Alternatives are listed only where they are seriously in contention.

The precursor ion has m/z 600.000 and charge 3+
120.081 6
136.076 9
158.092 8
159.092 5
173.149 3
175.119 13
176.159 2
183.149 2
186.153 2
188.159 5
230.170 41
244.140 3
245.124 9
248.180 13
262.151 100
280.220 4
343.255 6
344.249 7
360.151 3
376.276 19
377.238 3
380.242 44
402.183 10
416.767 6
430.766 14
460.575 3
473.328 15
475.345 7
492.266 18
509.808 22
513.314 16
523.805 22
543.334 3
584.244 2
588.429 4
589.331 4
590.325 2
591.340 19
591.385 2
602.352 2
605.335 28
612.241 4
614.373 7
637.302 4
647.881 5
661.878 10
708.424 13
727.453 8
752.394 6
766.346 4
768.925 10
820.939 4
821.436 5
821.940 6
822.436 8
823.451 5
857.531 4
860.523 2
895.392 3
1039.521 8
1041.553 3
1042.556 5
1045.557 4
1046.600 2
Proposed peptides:
  [+229.1629]-K[+229.1629]GDTWYLVDSR (99%)
Elemental formula: C76[13C]8H130N18[15N]2O23
Bond coverage: 7 of 10
Observed mass: 1796.978 Da
Ions assigned: 262.151: y2; 380.242: b3++; 230.170: cleaved tag; 605.335: b6++; 523.805: b5++; 430.766: b4++; 175.119: y1; 768.925: b9++; 661.878: b7++; 136.076: Y immonium; 245.124: y2-NH3; 1039.521: y8; 158.092: y1-NH3; 752.394: y6; 159.092: W immonium; 589.331: y5; 244.140: y2-H2O; 360.151: y3-NH3; 860.523: b4; 1046.600: b5

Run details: Sample: Homo sapiens. Sample details: material: lung tissue; clinical group: never-smoker lung adenocarcinoma without EGFR or ALK alteration; extract: tryptic peptides, high-pH reversed-phase fraction, global proteome; fraction: 9. Proteins were proteolysed with trypsin. Instrument and fragmentation method: Q Exactive, HCD.